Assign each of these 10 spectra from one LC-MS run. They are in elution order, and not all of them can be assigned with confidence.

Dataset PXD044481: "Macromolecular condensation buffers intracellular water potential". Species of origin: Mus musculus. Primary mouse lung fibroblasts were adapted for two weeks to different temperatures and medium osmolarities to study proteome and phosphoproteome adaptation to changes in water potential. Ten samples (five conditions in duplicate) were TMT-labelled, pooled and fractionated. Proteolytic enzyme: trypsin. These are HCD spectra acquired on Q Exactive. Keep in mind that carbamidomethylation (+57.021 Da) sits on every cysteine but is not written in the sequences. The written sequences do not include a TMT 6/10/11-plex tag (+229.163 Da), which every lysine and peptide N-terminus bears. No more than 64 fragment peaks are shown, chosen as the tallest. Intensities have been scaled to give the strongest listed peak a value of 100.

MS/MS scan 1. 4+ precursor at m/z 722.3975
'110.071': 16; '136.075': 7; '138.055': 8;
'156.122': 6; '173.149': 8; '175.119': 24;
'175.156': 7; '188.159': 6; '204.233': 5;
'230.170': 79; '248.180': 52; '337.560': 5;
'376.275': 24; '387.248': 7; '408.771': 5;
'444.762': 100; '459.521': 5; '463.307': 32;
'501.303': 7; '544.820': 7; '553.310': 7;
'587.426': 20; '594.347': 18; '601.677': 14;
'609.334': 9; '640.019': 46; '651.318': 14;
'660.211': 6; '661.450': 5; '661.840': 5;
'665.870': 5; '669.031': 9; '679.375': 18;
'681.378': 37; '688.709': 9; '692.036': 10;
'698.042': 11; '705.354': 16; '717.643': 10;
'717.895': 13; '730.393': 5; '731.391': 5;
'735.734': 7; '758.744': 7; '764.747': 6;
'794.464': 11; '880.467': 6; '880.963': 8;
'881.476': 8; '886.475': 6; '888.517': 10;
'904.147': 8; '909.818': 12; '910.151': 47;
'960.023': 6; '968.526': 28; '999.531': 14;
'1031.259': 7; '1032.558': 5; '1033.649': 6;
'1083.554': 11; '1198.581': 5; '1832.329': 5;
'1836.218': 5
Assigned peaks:
376.275: y1 +K
463.307: y2 +S
594.347: y3 +M
681.378: y4 +S
794.464: y5 +L
968.526: y7 +SS
1083.554: y8 +D
1198.581: y9 +D
999.531: y14++
387.248: b3++ +GKE
888.517: b4 +D
444.762: b4++
501.303: b5++ +I
544.820: b6++ +S
665.870: b8++ +QN
601.677: b10+++ +KD
640.019: b11+++ +D
669.031: b12+++ +S
698.042: b13+++ +S
735.734: b14+++ +L
764.747: b15+++ +S
717.643: precursor-H2O++++
717.895: precursor-NH3++++
230.170: tag ion
Best candidate: GKEDISQNKDDSSLSMSK at M+1
Assignment confidence: 98%
Mods: only the fixed ones
Share of listed intensity explained: 55%

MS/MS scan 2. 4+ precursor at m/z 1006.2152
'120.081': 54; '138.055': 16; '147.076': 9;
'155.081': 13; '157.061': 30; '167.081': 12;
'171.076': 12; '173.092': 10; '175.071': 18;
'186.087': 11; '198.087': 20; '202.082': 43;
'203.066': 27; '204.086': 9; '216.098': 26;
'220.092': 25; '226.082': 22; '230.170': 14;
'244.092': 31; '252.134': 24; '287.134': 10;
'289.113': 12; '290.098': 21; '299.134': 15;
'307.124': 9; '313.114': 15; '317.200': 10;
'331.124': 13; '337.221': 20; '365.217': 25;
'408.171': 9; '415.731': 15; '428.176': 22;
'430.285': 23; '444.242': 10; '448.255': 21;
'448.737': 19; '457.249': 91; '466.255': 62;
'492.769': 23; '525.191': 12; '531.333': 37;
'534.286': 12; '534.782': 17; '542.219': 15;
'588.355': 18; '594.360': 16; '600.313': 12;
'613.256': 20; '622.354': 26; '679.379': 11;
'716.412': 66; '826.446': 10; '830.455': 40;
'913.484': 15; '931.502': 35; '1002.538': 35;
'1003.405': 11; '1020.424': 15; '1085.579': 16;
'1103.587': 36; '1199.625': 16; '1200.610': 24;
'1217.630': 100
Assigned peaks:
220.092: y2 +NS
307.124: y3 +S
408.171: y4 +T
1020.424: y10
317.200: b1 +S
430.285: b2 +L
531.333: b3 +T
588.355: b4 +G
716.412: b5 +Q
830.455: b6 +N
931.502: b7 +T
1002.538: b8 +A
1103.587: b9 +T
1217.630: b10 +N
202.082: y2-H2O
203.066: y2-NH3
289.113: y3-H2O
290.098: y3-NH3
913.484: b7-H2O
1085.579: b9-H2O
1199.625: b10-H2O
1200.610: b10-NH3
147.076: internal SS-CO
155.081: internal PG
157.061: internal SS-H2O
173.092: internal TA
175.071: internal SS
186.087: internal GQ
198.087: internal NT-H2O
216.098: internal NT
226.082: internal NE-H2O
244.092: internal NE
252.134: internal PPG
287.134: internal TGQ
299.134: internal PSN
313.114: internal SNE-H2O
331.124: internal SNE
365.217: internal PPGL
428.176: internal PSNE
542.219: internal PSNEN
613.256: internal PSNENA
120.081: imm. F
230.170: tag ion
Best candidate: SLTGQNTATNPPGLTGVGFSSSSSSSSSSSPSNENATSNS at M+2
Assignment confidence: 90%
Mods: only the fixed ones
Share of listed intensity explained: 70%

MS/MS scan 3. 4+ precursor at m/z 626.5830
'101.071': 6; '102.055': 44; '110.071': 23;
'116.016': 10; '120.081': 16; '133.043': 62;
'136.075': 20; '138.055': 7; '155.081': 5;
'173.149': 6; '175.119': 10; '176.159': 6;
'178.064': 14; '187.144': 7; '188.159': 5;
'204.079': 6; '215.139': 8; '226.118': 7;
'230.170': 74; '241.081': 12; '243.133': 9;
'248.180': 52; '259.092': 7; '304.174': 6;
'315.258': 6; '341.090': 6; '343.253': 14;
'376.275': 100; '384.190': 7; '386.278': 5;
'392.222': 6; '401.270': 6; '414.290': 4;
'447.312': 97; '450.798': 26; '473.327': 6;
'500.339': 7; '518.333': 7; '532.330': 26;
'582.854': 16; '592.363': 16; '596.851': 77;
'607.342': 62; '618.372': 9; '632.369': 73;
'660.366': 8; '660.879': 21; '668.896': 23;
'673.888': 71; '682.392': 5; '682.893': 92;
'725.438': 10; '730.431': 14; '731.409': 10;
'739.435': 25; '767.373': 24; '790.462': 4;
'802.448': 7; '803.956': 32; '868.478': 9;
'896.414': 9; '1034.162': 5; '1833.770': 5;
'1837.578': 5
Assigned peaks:
376.275: y1 +K
447.312: y2 +A
607.342: y3 +C
304.174: y3++
767.373: y4 +C
384.190: y4++
896.414: y5 +E
343.253: b1 +L
414.290: b2 +A
386.278: b3++ +K
450.798: b4++ +E
532.330: b5++ +Y
596.851: b6++ +E
632.369: b7++ +A
682.893: b8++ +T
739.435: b9++ +L
803.956: b10++ +E
868.478: b11++ +E
673.888: b8-H2O++
730.431: b9-H2O++
315.258: a1
187.144: internal TL-CO
215.139: internal TL
241.081: internal EE-H2O
243.133: internal LE
259.092: internal EE
102.055: imm. E
133.043: imm. C(cam)
136.075: imm. Y
230.170: tag ion
Best candidate: LAKEYEATLEECCAK at M+1
Assignment confidence: 99%
Mods: only the fixed ones
Share of listed intensity explained: 74%

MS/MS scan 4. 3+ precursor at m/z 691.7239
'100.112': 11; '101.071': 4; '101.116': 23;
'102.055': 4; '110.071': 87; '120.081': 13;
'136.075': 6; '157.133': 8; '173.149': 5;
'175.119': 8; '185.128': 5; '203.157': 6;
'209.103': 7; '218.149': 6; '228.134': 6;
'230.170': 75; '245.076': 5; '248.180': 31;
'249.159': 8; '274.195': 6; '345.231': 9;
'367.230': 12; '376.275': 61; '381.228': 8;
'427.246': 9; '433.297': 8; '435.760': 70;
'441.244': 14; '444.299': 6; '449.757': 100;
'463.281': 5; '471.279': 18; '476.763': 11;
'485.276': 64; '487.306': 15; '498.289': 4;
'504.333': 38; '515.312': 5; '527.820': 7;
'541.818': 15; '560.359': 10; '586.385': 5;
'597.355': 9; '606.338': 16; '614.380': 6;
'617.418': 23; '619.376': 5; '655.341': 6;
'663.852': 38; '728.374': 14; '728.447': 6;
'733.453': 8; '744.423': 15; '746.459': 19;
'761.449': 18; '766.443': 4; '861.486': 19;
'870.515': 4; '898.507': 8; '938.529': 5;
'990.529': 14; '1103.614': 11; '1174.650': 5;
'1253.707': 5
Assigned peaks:
376.275: y1 +K
504.333: y2 +Q
617.418: y3 +L
746.459: y4 +E
861.486: y5 +D
990.529: y6 +E
1103.614: y7 +L
1174.650: y8 +A
515.312: b2 +RE
614.380: b3 +V
761.449: b4 +F
381.228: b4++
898.507: b5 +H
449.757: b5++
485.276: b6++ +A
541.818: b7++ +L
606.338: b8++ +E
663.852: b9++ +D
728.374: b10++ +E
487.306: y2-NH3
728.447: y4-H2O
498.289: b2-NH3
597.355: b3-NH3
744.423: b4-NH3
441.244: b5-NH3++
476.763: b6-NH3++
655.341: b9-NH3++
586.385: a3
733.453: a4
870.515: a5
157.133: internal AL-CO
185.128: internal AL
209.103: internal HA
245.076: internal ED
101.071: imm. Q
102.055: imm. E
110.071: imm. H
120.081: imm. F
230.170: tag ion
Best candidate: REVFHALEDELQK at M+1
Assignment confidence: 99%
Mods: only the fixed ones
Share of listed intensity explained: 73%

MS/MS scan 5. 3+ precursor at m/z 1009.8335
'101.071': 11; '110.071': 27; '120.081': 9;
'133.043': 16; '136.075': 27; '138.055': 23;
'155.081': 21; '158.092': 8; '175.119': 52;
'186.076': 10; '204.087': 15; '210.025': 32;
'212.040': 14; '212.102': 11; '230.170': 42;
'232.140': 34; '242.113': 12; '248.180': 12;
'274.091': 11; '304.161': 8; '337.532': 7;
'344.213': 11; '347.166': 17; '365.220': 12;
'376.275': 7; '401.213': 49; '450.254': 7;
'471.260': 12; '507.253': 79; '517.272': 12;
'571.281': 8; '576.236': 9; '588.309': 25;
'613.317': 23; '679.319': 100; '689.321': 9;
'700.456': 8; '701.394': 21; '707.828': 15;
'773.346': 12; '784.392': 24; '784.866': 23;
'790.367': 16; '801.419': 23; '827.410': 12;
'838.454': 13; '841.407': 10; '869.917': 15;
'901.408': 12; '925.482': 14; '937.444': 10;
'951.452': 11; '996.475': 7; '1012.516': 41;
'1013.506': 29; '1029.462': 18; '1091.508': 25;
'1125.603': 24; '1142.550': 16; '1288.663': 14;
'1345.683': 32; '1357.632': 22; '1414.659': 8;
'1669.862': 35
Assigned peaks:
175.119: y1 +R
304.161: y2 +E
517.272: y4 +NV
588.309: y5 +A
701.394: y6 +I
838.454: y7 +H
925.482: y8 +S
1012.516: y9 +S
1125.603: y10 +L
1288.663: y11 +Y
1345.683: y12 +G
1669.862: y16
344.213: b1 +N
801.419: b4 +WRD
401.213: b4++
1013.506: b6 +PD
507.253: b6++
571.281: b7++ +Q
1357.632: b9 +TD
679.319: b9++
1414.659: b10 +G
707.828: b10++
784.866: b12++ +PG
841.407: b13++ +L
869.917: b14++ +G
951.452: b15++ +Y
158.092: y1-NH3
784.392: b4-NH3
996.475: b6-NH3
155.081: internal GP
212.102: internal GPG
101.071: imm. Q
110.071: imm. H
136.075: imm. Y
230.170: tag ion
Best candidate: NWRDPDQTDGPGLGYLSSHIANVER at M+1
Assignment confidence: 99%
Mods: only the fixed ones
Share of listed intensity explained: 67%

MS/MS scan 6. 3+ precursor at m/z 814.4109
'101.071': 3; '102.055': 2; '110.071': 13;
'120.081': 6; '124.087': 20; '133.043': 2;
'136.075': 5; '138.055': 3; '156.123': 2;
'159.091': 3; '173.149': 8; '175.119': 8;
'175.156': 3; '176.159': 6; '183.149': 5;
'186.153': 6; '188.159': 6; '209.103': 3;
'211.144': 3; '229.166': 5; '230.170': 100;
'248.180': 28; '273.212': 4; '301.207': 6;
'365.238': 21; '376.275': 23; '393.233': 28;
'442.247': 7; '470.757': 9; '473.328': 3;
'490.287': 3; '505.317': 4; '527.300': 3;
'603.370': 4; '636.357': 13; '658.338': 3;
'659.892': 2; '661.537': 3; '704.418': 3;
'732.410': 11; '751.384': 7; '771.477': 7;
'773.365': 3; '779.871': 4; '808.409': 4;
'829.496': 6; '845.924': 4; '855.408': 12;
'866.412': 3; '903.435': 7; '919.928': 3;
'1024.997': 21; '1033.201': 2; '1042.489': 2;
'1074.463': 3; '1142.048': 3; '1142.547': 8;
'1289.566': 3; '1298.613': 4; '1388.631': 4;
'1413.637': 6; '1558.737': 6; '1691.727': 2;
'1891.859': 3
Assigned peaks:
376.275: y1 +K
505.317: y2 +E
636.357: y3 +M
751.384: y4 +D
1074.463: y6 +WD[Cation:Na]
1289.566: y8 +TN
855.408: y12++
919.928: y13++ +E
1024.997: y15++ +PI
393.233: b1 +Y
490.287: b2 +P
603.370: b3 +I
732.410: b4 +E
845.924: b12++
903.435: b13++ +D
365.238: a1
704.418: a4
808.409: precursor-H2O+++
102.055: imm. E
110.071: imm. H
136.075: imm. Y
159.091: imm. W
230.170: tag ion
Best candidate: YPIEHGIITNWDDMEK + a sodium ion in place of a proton (+21.982 Da) (site open)
Assignment confidence: 90%

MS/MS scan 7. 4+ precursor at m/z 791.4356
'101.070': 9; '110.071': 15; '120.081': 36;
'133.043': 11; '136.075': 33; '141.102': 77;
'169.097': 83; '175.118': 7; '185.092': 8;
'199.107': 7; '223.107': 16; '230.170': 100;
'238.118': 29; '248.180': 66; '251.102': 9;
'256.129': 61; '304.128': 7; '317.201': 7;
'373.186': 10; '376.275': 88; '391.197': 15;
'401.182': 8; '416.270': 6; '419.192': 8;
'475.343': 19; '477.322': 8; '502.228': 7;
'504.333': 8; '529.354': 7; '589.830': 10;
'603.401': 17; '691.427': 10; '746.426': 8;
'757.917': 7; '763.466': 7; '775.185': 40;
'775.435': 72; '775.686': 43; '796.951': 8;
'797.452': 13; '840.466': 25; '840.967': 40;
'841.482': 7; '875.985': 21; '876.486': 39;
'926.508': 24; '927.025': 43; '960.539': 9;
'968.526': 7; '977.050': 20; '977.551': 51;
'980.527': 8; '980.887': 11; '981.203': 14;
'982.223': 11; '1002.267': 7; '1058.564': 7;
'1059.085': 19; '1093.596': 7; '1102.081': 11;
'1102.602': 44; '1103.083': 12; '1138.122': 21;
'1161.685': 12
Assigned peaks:
376.275: y1 +K
1161.685: y8
317.201: b1 +S
416.270: b2 +V
529.354: b3 +I
589.830: b8++
775.185: precursor-CH4SO++++
120.081: imm. F
133.043: imm. C(cam)
230.170: tag ion
775.435: precursor-CH4SO++++ isotope
775.686: precursor-CH4SO++++ 2nd isotope
Best candidate: SVISFVCRPEAGPTNRPM[Oxidation]LISLDK at M+1
Assignment confidence: 45%
Competing matches: SVISFVCRPEAGPTNRP[Oxidation]MLISLDK at M+1, probability 10%; SVISFVCRP[Oxidation]EAGPTNRPMLISLDK at M+1, probability 5%; SVISFVCRPEAGP[Oxidation]TNRPMLISLDK at M+1, probability 5%

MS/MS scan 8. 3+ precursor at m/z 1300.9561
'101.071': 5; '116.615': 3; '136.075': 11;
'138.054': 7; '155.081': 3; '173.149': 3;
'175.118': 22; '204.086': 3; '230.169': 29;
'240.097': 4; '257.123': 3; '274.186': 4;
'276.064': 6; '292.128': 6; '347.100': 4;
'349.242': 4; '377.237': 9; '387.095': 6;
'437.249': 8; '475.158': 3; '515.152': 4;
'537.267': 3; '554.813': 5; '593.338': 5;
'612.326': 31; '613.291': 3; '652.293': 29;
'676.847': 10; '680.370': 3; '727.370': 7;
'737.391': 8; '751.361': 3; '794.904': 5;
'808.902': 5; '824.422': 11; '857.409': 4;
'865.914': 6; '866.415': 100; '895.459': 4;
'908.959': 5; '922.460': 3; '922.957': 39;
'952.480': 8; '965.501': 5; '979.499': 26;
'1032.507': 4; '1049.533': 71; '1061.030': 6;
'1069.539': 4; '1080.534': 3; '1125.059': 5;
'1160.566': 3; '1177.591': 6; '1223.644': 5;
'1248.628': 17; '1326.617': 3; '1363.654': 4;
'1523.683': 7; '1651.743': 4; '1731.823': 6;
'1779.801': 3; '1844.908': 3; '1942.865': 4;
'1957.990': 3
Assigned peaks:
175.118: y1 +R
274.186: y2 +V
437.249: y3 +Y
593.338: y5 +GV
680.370: y6 +S
737.391: y7 +G
824.422: y8 +S
895.459: y9 +A
952.480: y10 +G
1049.533: y11 +P
1177.591: y12 +Q
1248.628: y13 +A
1363.654: y14 +D
1523.683: y15 +C
1651.743: y16 +Q
1779.801: y17 +Q
1942.865: y18 +Y
377.237: b1 +F
537.267: b2 +C
652.293: b3 +D
751.361: b4 +V
554.813: b5++ +K
1223.644: b6 +D
612.326: b6++
676.847: b7++ +E
727.370: b8++ +T
808.902: b9++ +Y
1731.823: b10 +D
866.415: b10++
1844.908: b11 +L
922.957: b11++
1957.990: b12 +L
979.499: b12++
1061.030: b13++ +Y
1125.059: b14++ +Q
1326.617: b17++ +QCD
1032.507: y11-NH3
1160.566: y12-NH3
857.409: b10-H2O++
349.242: a1
155.081: internal PG
257.123: internal QQ
276.064: internal CD
292.128: internal YQ
347.100: internal CDA
475.158: internal QCDA
101.071: imm. Q
136.075: imm. Y
230.169: tag ion
Best candidate: FCDVKDETYDLLYQQCDAQPGASGSGVYVR at M+1
Assignment confidence: 99%
Mods: only the fixed ones
Share of listed intensity explained: 90%

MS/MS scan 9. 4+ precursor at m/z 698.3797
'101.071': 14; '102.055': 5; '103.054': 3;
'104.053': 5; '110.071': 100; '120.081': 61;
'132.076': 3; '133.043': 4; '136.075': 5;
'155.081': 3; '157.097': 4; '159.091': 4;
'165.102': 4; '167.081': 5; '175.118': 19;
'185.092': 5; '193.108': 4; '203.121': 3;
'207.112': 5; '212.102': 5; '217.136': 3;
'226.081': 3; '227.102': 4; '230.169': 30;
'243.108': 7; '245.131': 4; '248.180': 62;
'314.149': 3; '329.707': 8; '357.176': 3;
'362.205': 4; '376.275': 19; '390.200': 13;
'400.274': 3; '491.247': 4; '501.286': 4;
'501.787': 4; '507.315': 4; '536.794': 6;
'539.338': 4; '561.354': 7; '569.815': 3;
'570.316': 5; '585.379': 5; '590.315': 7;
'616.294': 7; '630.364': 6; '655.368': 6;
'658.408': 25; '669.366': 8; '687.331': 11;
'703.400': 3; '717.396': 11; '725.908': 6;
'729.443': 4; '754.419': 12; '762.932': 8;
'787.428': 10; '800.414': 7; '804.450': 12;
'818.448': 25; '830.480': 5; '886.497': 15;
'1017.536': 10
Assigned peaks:
376.275: y1 +K
561.354: y3 +GQ
658.408: y4 +P
329.707: y4++
729.443: y5 +A
400.274: b2 +AV
630.364: b4 +TE
717.396: b5 +S
830.480: b6 +I
101.071: imm. Q
102.055: imm. E
104.053: imm. M
133.043: imm. C(cam)
230.169: tag ion
Best candidate: AVTESINQLIMLCTQQAPGQK at M+2
Assignment confidence: 40%
Competing matches: AVTESINQLIMLCTQ[Deamidated]QAPGQK at M+1, probability 20%; AVTESINQLIMLCTQQ[Deamidated]APGQK at M+1, probability 20%; AVTESIN[Deamidated]QLIMLCTQQAPGQK at M+1, probability 10%

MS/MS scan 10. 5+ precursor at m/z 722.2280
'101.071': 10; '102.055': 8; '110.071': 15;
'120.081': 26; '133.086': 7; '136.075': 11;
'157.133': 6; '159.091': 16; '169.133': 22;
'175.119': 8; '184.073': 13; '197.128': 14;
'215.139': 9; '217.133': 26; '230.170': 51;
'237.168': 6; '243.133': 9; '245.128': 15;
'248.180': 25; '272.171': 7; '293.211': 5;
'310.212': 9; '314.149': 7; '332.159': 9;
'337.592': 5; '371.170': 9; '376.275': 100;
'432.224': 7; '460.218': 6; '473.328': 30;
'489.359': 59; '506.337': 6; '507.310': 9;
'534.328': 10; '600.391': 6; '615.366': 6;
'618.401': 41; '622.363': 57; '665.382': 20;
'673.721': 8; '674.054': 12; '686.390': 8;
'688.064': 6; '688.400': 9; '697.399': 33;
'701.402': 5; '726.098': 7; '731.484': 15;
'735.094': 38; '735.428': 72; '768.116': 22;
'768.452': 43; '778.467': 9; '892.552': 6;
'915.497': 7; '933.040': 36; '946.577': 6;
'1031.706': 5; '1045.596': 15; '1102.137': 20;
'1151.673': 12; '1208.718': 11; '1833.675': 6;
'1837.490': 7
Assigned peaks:
376.275: y1 +K
489.359: y2 +L
618.401: y3 +E
731.484: y4 +L
946.577: y7 +SGA
615.366: b6++
933.040: b9++ +KYD
622.363: b9+++
673.721: b11+++ +PG
1045.596: b12++ +A
697.399: b12+++
1102.137: b13++ +L
735.094: b13+++
1151.673: b14++ +V
768.116: b14+++
600.391: y3-H2O
215.139: internal LE-CO
217.133: internal PF-CO
243.133: internal LE
245.128: internal PF
310.212: internal VIP
314.149: internal PFS-H2O
332.159: internal PFS
460.218: internal PFSGA
102.055: imm. E
120.081: imm. F
136.075: imm. Y
159.091: imm. W
230.170: tag ion
674.054: b11+++ isotope
735.428: b13+++ isotope
768.452: b14+++ isotope
Best candidate: IKEWVDKYDPGALVIPFSGALELK at M+2
Assignment confidence: 90%
Mods: only the fixed ones
Share of listed intensity explained: 72%